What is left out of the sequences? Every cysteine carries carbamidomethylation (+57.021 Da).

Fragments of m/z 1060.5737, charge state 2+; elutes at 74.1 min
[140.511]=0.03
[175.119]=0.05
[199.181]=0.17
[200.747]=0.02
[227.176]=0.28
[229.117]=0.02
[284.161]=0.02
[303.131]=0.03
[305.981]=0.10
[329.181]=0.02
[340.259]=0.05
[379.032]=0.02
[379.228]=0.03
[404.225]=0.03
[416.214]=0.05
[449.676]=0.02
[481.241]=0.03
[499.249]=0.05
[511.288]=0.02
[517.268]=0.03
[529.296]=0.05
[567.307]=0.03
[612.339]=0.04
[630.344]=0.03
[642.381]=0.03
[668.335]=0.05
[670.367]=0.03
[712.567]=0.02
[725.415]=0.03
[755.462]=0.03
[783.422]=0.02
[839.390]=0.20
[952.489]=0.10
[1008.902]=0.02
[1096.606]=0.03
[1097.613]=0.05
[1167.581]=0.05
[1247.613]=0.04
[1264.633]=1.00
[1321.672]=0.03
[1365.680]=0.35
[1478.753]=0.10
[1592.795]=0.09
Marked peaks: 175.119 (y1), 404.225 (y3), 668.335 (y5), 839.390 (y7), 952.489 (y8), 1167.581 (y10), 1264.633 (y11), 1365.680 (y12), 1478.753 (y13), 1592.795 (y14), 227.176 (b2), 340.259 (b3), 642.381 (b6), 755.462 (b7), 1247.613 (y11-NH3), 199.181 (a2), 303.131 (internal STN), 329.181 (internal TNL), 416.214 (internal ISTN)
Candidate sequences:
* IIISTNLTPSQIGNTYTQR (0.99)
Modifications: none; Formula: C92H154N26O31; Calculated mass: 2119.1273 Da; Explained intensity: 77%; Bonds covered: 12 of 18; Protein match: Helicase loader ATPase, dnaI (dnaI, Q181Q5); Measured neutral mass: 2119.133 Da; Stretches of unproven order: S4-T5, S10-Q11, G13-N14, T15-Y16, T17-Q18

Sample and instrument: Species: Clostridioides difficile 630. Protein cleavage by trypsin. Spectra from Q Exactive HF, fragmentation method HCD.